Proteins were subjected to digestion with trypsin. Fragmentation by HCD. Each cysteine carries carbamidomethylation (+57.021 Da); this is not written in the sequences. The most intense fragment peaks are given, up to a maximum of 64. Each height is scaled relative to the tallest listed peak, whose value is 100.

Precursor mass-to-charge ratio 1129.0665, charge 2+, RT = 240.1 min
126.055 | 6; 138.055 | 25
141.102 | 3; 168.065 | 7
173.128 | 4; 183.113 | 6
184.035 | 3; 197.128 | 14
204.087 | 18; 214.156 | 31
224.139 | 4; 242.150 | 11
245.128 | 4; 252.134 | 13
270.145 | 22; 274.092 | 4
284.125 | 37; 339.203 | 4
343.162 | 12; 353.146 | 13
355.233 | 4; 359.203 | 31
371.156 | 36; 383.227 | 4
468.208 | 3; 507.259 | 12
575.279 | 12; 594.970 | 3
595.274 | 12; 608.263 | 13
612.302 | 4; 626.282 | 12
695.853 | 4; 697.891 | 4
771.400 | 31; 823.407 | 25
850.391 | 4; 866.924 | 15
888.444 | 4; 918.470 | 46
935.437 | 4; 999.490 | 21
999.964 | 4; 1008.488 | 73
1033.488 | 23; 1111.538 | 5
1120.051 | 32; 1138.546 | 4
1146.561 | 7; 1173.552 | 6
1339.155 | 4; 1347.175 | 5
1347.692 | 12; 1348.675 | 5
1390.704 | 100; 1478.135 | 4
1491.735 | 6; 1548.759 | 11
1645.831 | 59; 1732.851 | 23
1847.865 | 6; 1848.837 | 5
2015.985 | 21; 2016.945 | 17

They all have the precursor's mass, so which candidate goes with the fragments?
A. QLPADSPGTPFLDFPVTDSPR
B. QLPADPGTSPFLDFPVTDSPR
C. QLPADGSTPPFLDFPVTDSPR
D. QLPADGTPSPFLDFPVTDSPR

QLPADSPGTPFLDFPVTDSPR, labeled A.

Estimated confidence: 99%
Peak annotations: 359.203 y3, 575.279 y5, 771.400 y7, 918.470 y8, 1033.488 y9, 1146.561 y10, 1390.704 y12, 695.853 y12(2+), 1491.735 y13, 1548.759 y14, 1645.831 y15, 823.407 y15(2+), 1732.851 y16, 866.924 y16(2+), 1847.865 y17, 2015.985 y19, 1008.488 y19(2+), 242.150 b2, 339.203 b3, 612.302 b6, 1111.538 b11, 999.490 y19-H2O(2+), 999.964 y19-NH3(2+), 224.139 b2-H2O, 507.259 b5-H2O, 595.274 b6-NH3, 850.391 b9-NH3, 214.156 a2, 1120.051 prec-H2O(2+), 197.128 internal PV, 245.128 internal PF, 284.125 internal PAD, 343.162 internal SPGT, 371.156 internal PADS, 468.208 internal PADSP